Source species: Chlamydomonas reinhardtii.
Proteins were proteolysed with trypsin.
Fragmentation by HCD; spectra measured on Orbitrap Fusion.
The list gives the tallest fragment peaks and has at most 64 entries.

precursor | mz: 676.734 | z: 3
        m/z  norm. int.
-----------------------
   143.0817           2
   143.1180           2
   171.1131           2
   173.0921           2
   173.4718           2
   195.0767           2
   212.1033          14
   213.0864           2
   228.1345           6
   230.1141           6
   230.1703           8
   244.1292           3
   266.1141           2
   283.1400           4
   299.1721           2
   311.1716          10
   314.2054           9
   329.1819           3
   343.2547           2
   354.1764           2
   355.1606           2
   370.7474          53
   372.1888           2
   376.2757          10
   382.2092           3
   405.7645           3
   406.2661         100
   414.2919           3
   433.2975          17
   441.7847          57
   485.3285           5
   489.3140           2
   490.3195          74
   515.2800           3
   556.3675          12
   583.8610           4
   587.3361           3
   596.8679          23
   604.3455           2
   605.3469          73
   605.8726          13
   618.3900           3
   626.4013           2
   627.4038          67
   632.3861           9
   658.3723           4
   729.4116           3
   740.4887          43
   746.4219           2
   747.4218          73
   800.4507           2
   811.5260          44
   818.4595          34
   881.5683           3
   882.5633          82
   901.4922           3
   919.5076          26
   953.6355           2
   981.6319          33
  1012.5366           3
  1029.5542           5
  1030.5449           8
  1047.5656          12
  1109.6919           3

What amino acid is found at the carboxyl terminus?
The residue is lysine (K).

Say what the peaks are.
376.2757 = y1 +K(+229.16) | 433.2975 = y2 +G | 490.3195 = y3 +G | 605.3469 = y4 +D | 747.4218 = y6 +AA | 818.4595 = y7 +A | 919.5076 = y8 +T | 1047.5656 = y9 +Q | 343.2547 = b1 +(+229.16)-L | 414.2919 = b2 +A | 485.3285 = b3 +A | 556.3675 = b4 +A | 627.4038 = b5 +A | 740.4887 = b6 +L | 811.5260 = b7 +A | 882.5633 = b8 +A | 981.6319 = b9 +V | 1109.6919 = b10 +Q | 587.3361 = y4-H2O | 658.3723 = y5-H2O | 729.4116 = y6-H2O | 800.4507 = y7-H2O | 901.4922 = y8-H2O | 1029.5542 = y9-H2O | 1030.5449 = y9-NH3 | 515.2800 = y9-H2O^2 | 953.6355 = a9 | 143.0817 = internal AA | 143.1180 = internal AV-CO | 171.1131 = internal AV | 173.0921 = internal TA | 212.1033 = internal QT-H2O | 228.1345 = internal VQ | 230.1141 = internal QT | 244.1292 = internal TAA | 299.1721 = internal AVQ | 311.1716 = internal VQT-H2O | 329.1819 = internal VQT | 372.1888 = internal QTAA | 230.1703 = intact tag

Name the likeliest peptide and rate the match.
(+229.16)-LAAAALAAVQTAAADGGK(+229.16) - 0.99

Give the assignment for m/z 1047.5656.
The peak at m/z 1047.5656 is assigned to y9, which represents the last 9 residues (QTAAADGGK), charge 1+.

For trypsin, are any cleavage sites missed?
It has none.